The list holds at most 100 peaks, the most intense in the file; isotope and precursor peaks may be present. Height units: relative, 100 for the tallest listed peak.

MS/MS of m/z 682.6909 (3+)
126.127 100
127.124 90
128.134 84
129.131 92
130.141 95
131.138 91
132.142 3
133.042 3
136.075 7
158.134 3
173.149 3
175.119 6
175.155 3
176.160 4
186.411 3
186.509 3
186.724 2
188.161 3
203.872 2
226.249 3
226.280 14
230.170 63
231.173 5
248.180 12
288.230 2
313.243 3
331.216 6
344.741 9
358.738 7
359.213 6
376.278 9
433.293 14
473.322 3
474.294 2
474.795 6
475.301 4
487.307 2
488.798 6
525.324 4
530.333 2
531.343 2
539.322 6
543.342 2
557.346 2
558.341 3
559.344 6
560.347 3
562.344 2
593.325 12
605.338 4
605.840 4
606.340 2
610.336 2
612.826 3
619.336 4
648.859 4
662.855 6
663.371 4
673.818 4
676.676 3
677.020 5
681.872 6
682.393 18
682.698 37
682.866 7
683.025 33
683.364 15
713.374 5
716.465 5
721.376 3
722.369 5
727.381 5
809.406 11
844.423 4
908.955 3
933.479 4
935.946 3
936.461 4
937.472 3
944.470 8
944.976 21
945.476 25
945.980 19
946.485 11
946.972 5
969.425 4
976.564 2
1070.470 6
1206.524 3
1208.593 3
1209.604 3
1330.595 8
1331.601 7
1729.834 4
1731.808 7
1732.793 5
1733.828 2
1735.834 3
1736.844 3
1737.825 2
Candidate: [+229.1629]-EK[+229.1629]PYTC[+57.0215]SEC[+57.0215]GK[+229.1629]
Confidence in the match: very strong
Mods: a TMT 6/10/11-plex tag on the N-terminus, a TMT 6/10/11-plex tag on K2, carbamidomethylation on C6, carbamidomethylation on C9 and a TMT 6/10/11-plex tag on K11; Chemical formula: C79[13C]12H147N18[15N]3O27S2; Calculated monoisotopic mass: 2045.0530 Da; Share of listed intensity explained: 66%; Backbone bonds with an ion: 9 of 10; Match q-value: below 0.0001; Precursor neutral mass: 2045.051 Da; Order taken from the database: P3-Y4
Fragment ions: 376.278 y1, 433.293 y2, 593.325 y3, 722.369 y4, 809.406 y5, 969.425 y6, 1070.470 y7, 1330.595 y9, 844.423 y10++, 359.213 b1, 716.465 b2, 358.738 b2++, 488.798 b4++, 539.322 b5++, 619.336 b6++, 662.855 b7++, 727.381 b8++, 610.336 b6-H2O++, 331.216 a1, 676.676 precursor-H2O+++, 677.020 precursor-NH3+++, 133.042 immonium C(cam), 136.075 immonium Y, 230.170 whole tag, 126.127 tag reporter, 127.124 tag reporter, 128.134 tag reporter, 129.131 tag reporter, 130.141 tag reporter, 131.138 tag reporter, 132.142 tag reporter iso1, 231.173 whole tag iso1, 1331.601 y9 iso1

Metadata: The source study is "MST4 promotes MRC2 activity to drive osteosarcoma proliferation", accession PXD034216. The sample was sourced from Homo sapiens. Recorded for this sample: strain: SaOS-2; material: osteosarcoma cells; tmt mix: MST4 overexpression and empty vector control, three replicates each. Digestion was done with trypsin. Spectra from Orbitrap Fusion, fragmentation method HCD.